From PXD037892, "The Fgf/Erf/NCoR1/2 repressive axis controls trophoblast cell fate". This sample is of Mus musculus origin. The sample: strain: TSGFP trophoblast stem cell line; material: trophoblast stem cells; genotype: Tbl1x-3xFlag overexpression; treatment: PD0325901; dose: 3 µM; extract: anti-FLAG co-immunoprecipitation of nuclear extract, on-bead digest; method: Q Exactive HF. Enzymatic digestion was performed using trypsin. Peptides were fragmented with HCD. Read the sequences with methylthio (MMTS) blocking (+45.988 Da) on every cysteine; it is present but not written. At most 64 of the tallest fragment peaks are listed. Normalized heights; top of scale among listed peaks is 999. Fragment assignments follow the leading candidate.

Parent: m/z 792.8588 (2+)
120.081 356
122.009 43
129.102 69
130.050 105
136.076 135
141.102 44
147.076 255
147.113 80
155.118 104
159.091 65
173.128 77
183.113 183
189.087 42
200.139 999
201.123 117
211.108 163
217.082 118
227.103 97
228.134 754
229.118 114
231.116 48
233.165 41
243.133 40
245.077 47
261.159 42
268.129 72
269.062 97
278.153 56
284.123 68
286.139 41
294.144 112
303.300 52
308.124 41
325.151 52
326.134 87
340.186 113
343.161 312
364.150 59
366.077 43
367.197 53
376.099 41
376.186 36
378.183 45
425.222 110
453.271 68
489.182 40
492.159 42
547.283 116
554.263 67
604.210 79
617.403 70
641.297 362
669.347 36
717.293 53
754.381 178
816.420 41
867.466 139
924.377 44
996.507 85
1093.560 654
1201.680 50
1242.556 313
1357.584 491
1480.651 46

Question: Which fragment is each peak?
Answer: F immonium 120.081; y1-H2O 129.102; y1 147.113; IS-CO internal 173.128; IS-H2O internal 183.113; SE-CO internal 189.087; a2 200.139; IS internal 201.123; b2-NH3 211.108; SE internal 217.082; PE internal 227.103; b2 228.134; LD internal 229.118; EL internal 243.133; y2 278.153; b3-H2O 325.151; b3-NH3 326.134; PEL internal 340.186; b3 343.161; SEF internal 364.150; CPE internal 376.099; y3 425.222; PELI internal 453.271; CPEL internal 489.182; b4 492.159; y9²⁺ 547.283; y4 554.263; y5 641.297; PELISE internal 669.347; y6 754.381; y7 867.466; y8 996.507; y9 1093.560; y10 1242.556; y11 1357.584

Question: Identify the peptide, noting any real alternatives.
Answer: NLDCPELISEFMK, probability 99%

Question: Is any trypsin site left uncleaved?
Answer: None present.

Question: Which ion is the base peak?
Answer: The peak at m/z 200.139 is the ion a2, which here means the first 2 residues (NL), charge 1+, minus CO.